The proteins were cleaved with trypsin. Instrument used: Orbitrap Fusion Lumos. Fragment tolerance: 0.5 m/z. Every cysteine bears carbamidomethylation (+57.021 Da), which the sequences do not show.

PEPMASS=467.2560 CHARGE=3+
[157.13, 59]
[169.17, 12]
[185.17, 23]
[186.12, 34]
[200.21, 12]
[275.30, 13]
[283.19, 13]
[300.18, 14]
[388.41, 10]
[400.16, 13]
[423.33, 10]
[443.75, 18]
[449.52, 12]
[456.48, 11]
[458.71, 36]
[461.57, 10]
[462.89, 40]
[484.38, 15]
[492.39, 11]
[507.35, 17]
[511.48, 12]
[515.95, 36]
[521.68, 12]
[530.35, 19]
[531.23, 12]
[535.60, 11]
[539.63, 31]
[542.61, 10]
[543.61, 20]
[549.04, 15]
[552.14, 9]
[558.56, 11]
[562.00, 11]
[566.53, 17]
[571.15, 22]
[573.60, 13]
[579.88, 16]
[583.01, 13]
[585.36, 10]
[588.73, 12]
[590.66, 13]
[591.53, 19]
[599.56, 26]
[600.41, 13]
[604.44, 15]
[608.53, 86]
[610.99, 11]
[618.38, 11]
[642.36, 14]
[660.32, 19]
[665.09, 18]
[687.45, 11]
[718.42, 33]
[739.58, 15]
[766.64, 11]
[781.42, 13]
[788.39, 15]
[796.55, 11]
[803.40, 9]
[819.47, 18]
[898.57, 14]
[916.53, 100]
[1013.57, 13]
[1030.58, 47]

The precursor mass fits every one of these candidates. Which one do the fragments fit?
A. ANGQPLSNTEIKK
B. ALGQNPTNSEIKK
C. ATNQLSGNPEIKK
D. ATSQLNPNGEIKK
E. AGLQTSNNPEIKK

Candidate B. How many b and y ions match? 6 for A, 15 for B, 3 for C, 4 for D and 7 for E.

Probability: 99%
Annotated peaks:
* 275.30 = y2 +KK
* 388.41 = y3 +I
* 604.44 = y5 +SE
* 718.42 = y6 +N
* 819.47 = y7 +T
* 916.53 = y8 +P
* 458.71 = y8^2+
* 1030.58 = y9 +N
* 515.95 = y9^2+
* 579.88 = y10^2+ +Q
* 608.53 = y11^2+ +G
* 665.09 = y12^2+ +L
* 185.17 = b2 +AL
* 484.38 = b5 +GQN
* 1013.57 = y9-NH3
* 618.38 = b12-H2O^2+
* 157.13 = a2
* 461.57 = p-H2O^3+